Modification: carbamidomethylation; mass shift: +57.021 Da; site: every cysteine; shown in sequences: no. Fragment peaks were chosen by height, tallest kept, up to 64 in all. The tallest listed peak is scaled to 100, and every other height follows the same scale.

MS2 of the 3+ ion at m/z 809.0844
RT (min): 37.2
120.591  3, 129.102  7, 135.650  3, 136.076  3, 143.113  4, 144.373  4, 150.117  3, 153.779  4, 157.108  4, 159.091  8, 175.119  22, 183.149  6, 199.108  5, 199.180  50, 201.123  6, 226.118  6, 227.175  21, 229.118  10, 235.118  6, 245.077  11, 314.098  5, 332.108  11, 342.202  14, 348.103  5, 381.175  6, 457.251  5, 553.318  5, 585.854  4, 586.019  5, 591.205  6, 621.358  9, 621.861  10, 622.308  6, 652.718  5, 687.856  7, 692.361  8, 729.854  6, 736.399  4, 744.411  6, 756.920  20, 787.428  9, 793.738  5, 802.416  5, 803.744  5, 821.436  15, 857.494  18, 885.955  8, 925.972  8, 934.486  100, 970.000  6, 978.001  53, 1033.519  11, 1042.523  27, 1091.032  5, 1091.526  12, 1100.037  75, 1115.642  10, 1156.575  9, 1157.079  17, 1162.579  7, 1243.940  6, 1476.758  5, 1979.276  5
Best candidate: LLDESPEEGVDRLDLYAVHVR
How sure: 99%
Modified residues: none
Calculated monoisotopic mass: 2424.2285 Da
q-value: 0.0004
Neutral mass: 2424.231 Da
Fragment annotation:
120.591  3 (none), 129.102  7 (none), 135.650  3 (none), 136.076  3 (immonium Y), 143.113  4 (none), 144.373  4 (none), 150.117  3 (none), 153.779  4 (none), 157.108  4 (y_1-H2O), 159.091  8 (none), 175.119  22 (y_1), 183.149  6 (none), 199.108  5 (none), 199.180  50 (a_2), 201.123  6 (int. LD-CO), 226.118  6 (none), 227.175  21 (b_2), 229.118  10 (int. LD), 235.118  6 (none), 245.077  11 (int. DE), 314.098  5 (int. DES-H2O), 332.108  11 (int. DES), 342.202  14 (b_3), 348.103  5 (none), 381.175  6 (none), 457.251  5 (none), 553.318  5 (none), 585.854  4 (none), 586.019  5 (none), 591.205  6 (none), 621.358  9 (y_10²⁺), 621.861  10 (y_10²⁺ iso1), 622.308  6 (none), 652.718  5 (none), 687.856  7 (none), 692.361  8 (none), 729.854  6 (none), 736.399  4 (none), 744.411  6 (y_6), 756.920  20 (y_13²⁺), 787.428  9 (none), 793.738  5 (none), 802.416  5 (none), 803.744  5 (none), 821.436  15 (y_14²⁺), 857.494  18 (y_7), 885.955  8 (y_15²⁺), 925.972  8 (y_16-NH3²⁺), 934.486  100 (y_16²⁺), 970.000  6 (none), 978.001  53 (y_17²⁺), 1033.519  11 (y_18-H2O²⁺), 1042.523  27 (y_18²⁺), 1091.032  5 (y_19-H2O²⁺), 1091.526  12 (y_19-NH3²⁺), 1100.037  75 (y_19²⁺), 1115.642  10 (none), 1156.575  9 (y_20²⁺), 1157.079  17 (y_20²⁺ iso1), 1162.579  7 (none), 1243.940  6 (none), 1476.758  5 (none), 1979.276  5 (none)

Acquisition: Digested with trypsin. Recorded on Orbitrap Fusion.